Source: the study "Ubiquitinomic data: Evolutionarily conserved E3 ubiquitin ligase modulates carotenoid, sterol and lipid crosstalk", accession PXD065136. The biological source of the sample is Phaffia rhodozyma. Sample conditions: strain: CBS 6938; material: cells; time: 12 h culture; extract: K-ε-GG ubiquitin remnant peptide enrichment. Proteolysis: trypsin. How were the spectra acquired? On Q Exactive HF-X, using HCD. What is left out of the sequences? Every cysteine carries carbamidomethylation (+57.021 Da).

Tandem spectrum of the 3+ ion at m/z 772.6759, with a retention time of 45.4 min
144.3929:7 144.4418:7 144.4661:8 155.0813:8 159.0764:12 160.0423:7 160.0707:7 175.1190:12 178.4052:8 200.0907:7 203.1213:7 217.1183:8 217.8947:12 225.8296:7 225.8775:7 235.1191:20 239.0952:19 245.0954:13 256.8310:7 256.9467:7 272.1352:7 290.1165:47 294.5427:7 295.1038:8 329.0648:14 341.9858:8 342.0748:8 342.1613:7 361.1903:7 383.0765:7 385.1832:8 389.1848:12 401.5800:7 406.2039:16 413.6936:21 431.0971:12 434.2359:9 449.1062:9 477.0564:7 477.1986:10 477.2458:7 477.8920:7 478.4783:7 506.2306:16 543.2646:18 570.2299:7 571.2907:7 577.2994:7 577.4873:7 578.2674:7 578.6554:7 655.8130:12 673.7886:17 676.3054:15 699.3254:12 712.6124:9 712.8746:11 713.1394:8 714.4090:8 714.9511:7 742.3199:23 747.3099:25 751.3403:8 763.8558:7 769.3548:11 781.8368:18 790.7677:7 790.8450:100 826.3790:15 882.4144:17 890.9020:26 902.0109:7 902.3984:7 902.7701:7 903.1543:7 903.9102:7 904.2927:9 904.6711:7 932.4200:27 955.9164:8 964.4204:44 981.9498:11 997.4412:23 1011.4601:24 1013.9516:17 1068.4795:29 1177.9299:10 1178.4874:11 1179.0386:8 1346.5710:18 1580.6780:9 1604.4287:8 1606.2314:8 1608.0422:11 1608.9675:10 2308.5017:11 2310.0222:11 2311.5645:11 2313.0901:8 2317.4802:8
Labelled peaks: 175.1190 [y1] | 406.2039 [y4] | 543.2646 [y5] | 272.1352 [y5²⁺] | 769.3548 [y7] | 385.1832 [y7²⁺] | 826.3790 [y8] | 413.6936 [y8²⁺] | 1011.4601 [y10] | 506.2306 [y10²⁺] | 1346.5710 [y13] | 673.7886 [y13²⁺] | 742.3199 [y14²⁺] | 1580.6780 [y15] | 790.8450 [y15²⁺] | 890.9020 [y17²⁺] | 964.4204 [y18²⁺] | 1013.9516 [y19²⁺] | 676.3054 [y19³⁺] | 159.0764 [b2] | 290.1165 [b3] | 389.1848 [b4] | 955.9164 [b18²⁺] | 751.3403 [y7-H2O] | 781.8368 [y15-H2O²⁺] | 932.4200 [y18-CH4SO²⁺] | 981.9498 [y19-CH4SO²⁺] | 361.1903 [a4] | 155.0813 [int. GP] | 235.1191 [int. PH] | 570.2299 [int. PHGYD]
Proposed sequence: TGMVM(+15.99)SLPHGYDGQGPEHSSGR (confidence 99%)
PTMs: oxidation on M5
Error: -0.0 ppm
Share of listed intensity explained: 48%
Bond coverage: 13 of 21
Protein: 2-oxoglutarate dehydrogenase, mitochondrial (A0A0F7SJU1)
Precursor neutral mass: 2315.006 Da
Stretches of unproven order: T1-G2, S6-L7, G10-D12, G13-Q14, P16-E17, S19-G21